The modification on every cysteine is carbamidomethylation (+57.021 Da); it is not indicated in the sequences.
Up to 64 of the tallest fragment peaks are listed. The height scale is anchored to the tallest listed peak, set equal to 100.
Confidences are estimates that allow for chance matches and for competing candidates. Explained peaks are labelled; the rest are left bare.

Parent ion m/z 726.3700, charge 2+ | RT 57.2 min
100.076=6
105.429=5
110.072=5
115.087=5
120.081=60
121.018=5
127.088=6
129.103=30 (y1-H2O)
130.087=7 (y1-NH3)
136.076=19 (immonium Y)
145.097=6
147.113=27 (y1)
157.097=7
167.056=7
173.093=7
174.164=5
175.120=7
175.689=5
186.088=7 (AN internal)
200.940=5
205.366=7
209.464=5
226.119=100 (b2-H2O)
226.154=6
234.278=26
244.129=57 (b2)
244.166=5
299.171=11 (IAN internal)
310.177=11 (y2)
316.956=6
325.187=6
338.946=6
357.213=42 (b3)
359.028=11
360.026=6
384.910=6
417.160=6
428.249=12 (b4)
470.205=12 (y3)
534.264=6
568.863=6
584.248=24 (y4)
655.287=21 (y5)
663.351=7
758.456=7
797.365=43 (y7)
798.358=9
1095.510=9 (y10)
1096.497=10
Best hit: (+43.01)-SLIANLAAANCYK [0.99]
Modified residues: carbamylation on the N-terminus | Theoretical neutral mass: 1450.7238 Da | Protein: Adenosine kinase (ADK, P55263) | Protein's organism: Homo sapiens | Order not shown by the fragments: S1-L2, N5-L6

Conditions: Organism of origin: Homo sapiens. Conditions of this sample: material: lung tissue; clinical group: lung squamous cell carcinoma tumor; method: label-free LC-MS/MS, Q Exactive, basic reversed-phase fractionation; fraction: bRPLC fraction 08. Peptides were produced with trypsin as the protease. Fragmentation was done with HCD.